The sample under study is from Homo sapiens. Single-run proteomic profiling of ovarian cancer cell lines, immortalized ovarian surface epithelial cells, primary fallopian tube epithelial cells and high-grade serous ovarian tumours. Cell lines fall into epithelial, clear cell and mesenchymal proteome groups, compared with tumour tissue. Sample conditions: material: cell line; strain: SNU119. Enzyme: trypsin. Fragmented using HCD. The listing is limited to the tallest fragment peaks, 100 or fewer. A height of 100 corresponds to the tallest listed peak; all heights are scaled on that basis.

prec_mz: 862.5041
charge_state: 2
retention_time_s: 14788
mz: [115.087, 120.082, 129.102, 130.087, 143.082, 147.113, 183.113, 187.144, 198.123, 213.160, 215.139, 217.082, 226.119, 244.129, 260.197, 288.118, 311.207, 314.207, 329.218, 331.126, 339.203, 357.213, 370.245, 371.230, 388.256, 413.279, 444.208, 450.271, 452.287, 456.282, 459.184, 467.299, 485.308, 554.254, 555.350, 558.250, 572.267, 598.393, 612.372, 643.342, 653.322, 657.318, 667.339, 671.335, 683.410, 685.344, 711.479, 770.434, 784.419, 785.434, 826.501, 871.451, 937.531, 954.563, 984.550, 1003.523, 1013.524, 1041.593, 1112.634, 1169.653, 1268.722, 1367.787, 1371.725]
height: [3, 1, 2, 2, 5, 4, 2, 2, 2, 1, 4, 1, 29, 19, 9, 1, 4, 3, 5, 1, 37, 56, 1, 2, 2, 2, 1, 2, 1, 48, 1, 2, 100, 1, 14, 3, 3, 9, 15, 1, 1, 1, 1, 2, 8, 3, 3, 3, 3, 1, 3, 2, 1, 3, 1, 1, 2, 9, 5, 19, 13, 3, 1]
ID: (carb)-VTLVVGASQDIIPQLK (confident, 99%)
Elemental formula: C77H134N20O24
Precursor mass error: +3.3 ppm
Bond coverage: 15 of 15
Precursor neutral mass: 1722.994 Da
Peak assignments:
- y_4+, 485.308
- b_3+, 357.213
- b_4+, 456.282
- b_3-H2O+, 339.203
- b_2-H2O+, 226.119
- y_11+, 1169.653
- b_2+, 244.129
- b_6+, 612.372
- b_5+, 555.350
- y_12+, 1268.722
- y_5+, 598.393
- y_9+, 1041.593
- y_2+, 260.197
- b_7+, 683.410
- a_3+, 329.218
- b_1+, 143.082
- y_10+, 1112.634
- y_1+, 147.113
- TL internal, 215.139
- a_1+, 115.087
- y_7+, 826.501
- y_8+, 954.563
- TLV internal, 314.207
- b_8+, 770.434
- y_13+, 1367.787
- y_6+, 711.479
- y_4-H2O+, 467.299
- y_1-H2O+, 129.102
- y_3+, 388.256
- TL-CO internal, 187.144
- y_3-NH3+, 371.230
- b_10+, 1013.524
- y_1-NH3+, 130.087
- TLVV internal, 413.279
- SQD internal, 331.126
- y_8-NH3+, 937.531
- LV internal, 213.160
- SQDI internal, 444.208
- IIPQ internal, 452.287
- y_3-H2O+, 370.245